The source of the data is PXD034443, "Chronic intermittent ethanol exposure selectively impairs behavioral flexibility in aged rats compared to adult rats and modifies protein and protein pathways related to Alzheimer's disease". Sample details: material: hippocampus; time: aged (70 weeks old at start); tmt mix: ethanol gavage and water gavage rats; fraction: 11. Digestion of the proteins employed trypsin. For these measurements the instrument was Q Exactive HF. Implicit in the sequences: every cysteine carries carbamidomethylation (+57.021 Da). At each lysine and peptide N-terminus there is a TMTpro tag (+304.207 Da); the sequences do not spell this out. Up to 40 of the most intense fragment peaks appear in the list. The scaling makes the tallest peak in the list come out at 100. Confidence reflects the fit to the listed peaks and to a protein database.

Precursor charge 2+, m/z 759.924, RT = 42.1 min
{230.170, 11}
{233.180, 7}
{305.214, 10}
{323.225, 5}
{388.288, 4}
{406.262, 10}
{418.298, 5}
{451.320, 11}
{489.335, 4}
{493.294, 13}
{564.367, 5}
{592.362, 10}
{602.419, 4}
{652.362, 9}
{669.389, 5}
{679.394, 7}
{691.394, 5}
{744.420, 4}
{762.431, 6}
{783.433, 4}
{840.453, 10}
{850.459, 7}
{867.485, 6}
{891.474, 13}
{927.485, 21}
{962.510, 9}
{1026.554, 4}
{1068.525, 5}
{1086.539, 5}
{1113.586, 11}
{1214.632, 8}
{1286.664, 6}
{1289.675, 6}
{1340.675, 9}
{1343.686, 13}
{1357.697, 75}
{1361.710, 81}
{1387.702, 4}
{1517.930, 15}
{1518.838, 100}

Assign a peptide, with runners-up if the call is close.
TSVSGNW[+31.9898]K
Chance of being right: 90%

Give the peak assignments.
- y1 +K, 451.320
- y2 +W[+31.9898], 669.389
- y3 +N, 783.433
- y4 +G, 840.453
- y5 +S, 927.485
- y6 +V, 1026.554
- y7 +S, 1113.586
- b1 +T, 406.262
- b2 +S, 493.294
- b3 +V, 592.362
- b4 +S, 679.394
- b6 +GN, 850.459
- b7 +W[+31.9898], 1068.525
- y2-17, 652.362
- a3, 564.367
- prec, 1518.838
- tag ion, 305.214